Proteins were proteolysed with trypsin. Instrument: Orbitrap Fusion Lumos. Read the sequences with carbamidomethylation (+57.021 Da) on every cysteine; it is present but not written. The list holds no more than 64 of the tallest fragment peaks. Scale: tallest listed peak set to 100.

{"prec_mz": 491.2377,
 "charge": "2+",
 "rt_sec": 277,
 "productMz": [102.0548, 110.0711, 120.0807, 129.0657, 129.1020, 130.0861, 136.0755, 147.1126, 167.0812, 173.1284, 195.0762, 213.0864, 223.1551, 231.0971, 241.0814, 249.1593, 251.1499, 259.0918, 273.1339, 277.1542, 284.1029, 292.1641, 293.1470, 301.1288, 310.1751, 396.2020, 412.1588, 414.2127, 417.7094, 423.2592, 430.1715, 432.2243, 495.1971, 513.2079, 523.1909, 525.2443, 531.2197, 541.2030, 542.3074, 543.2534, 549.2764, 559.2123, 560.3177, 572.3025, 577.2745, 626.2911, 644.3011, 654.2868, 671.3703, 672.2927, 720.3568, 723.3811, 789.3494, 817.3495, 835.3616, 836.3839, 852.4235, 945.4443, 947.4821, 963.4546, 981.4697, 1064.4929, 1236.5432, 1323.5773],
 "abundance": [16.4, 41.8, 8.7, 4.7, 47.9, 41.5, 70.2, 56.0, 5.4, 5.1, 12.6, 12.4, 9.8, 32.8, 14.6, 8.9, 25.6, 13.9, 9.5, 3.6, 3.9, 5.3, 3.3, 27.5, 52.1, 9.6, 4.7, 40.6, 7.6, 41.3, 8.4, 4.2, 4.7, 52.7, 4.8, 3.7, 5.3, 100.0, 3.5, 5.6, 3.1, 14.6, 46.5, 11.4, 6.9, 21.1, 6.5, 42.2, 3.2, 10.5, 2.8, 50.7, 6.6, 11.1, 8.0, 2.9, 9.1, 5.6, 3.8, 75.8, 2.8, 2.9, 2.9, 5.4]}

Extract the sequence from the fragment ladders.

The uncharged mass of the precursor at m/z 491.2377 (2+) is 980.461 Da.

Stepping through the y ions from the C-terminus, beginning from water plus a proton (19.018):
y1 147.1126: +128.0948 = K
y2 310.1751: +163.0625 = Y
y3 423.2592: +113.0841 = L/I
y4 560.3177: +137.0585 = H
y5 723.3811: +163.0634 = Y
y6 852.4235: +129.0424 = E
MH+ minus the last y ion: 129.04 = E

b ladder as read from the N-terminus, with a proton (1.007) as the base:
b2 259.0918: +258.0845 = tentatively E + E
b4 559.2123: +300.1205 = a gap, perhaps H + Y, or N + W
b5 672.2927: +113.0804 = L/I
b6 835.3616: +163.0689 = Y
Difference between MH+ less water and the last b ion: 128.10 = K

EEYHLYK matches; calculated mass 980.460 Da. The masses do not tell L from I, so that choice is not read from the ladders.

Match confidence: confident, 99%
Explained peaks:
* 541.2030 = b4-18
* 136.0755 = Y immonium
* 147.1126 = y1
* 310.1751 = y2
* 723.3811 = y5
* 129.1020 = y1-18
* 560.3177 = y4
* 654.2868 = b5-18
* 110.0711 = H immonium
* 130.0861 = y1-17
* 423.2592 = y3
* 414.2127 = int YHL
* 231.0971 = a2
* 301.1288 = int YH
* 251.1499 = int HL
* 102.0548 = a1
* 241.0814 = b2-18
* 559.2123 = b4
* 259.0918 = b2
* 817.3495 = b6-18
* 672.2927 = b5
* 223.1551 = int HL-28
* 273.1339 = int YH-28
* 852.4235 = y6
* 249.1593 = int LY-28
* 430.1715 = int EYH
* 835.3616 = b6
* 417.7094 = y6-18^2+
* 577.2745 = int YHLY
* 644.3011 = a5
* 543.2534 = int EYHL
* 531.2197 = a4
* 292.1641 = y2-18
* 412.1588 = int EYH-18
* 277.1542 = int LY
* 542.3074 = y4-18
* 293.1470 = y2-17
* 981.4697 = p